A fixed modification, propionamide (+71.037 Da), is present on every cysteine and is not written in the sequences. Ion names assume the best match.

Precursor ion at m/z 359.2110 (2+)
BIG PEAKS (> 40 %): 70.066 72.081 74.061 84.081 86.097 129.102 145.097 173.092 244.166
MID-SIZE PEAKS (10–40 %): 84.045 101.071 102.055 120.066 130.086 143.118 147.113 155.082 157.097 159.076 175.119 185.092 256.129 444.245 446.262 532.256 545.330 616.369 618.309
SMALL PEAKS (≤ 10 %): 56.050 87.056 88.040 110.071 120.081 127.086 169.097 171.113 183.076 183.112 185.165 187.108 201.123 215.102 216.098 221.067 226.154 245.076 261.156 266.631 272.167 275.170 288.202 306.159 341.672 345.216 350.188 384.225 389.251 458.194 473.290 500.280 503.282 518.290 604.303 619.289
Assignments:
| m/z | ion |
|---|---|
| 147.113 | y1+ +K |
| 244.166 | y2+ +P |
| 345.216 | y3+ +T |
| 446.262 | y4+ +T |
| 545.330 | y5+ +V |
| 616.369 | y6+ +A |
| 173.092 | b2+ +TA |
| 129.102 | y1-H2O+ |
| 130.086 | y1-NH3+ |
| 226.154 | y2-H2O+ |
| 155.082 | b2-H2O+ |
| 74.061 | a1+ |
| 145.097 | a2+ |
| 143.118 | internal AV-CO |
| 171.113 | internal AV |
| 183.112 | internal VT-H2O |
| 201.123 | internal VT |
| 70.066 | imm(P) |
| 72.081 | imm(V) |
| 84.081 | imm(K-NH3) |
Putative peptide: TAVTTPK
Confidence in the match: near certain
PTMs: none | Monoisotopic mass: 716.4069 Da | Backbone bonds with an ion: 6 of 6 | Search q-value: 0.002 | Source protein: Active breakpoint cluster region-related protein (ABR, A6QNS3) | Species: Bos taurus | Residues whose order the peaks leave open: none

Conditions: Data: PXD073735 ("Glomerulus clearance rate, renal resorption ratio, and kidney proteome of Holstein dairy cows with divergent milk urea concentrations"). organism=Bos taurus. Sample conditions: strain: German Holstein; material: kidney cortex and medulla; medium: total mixed ration, 15% crude protein. The peptides come from proteins digested with trypsin. Analysis was carried out on Q Exactive HF.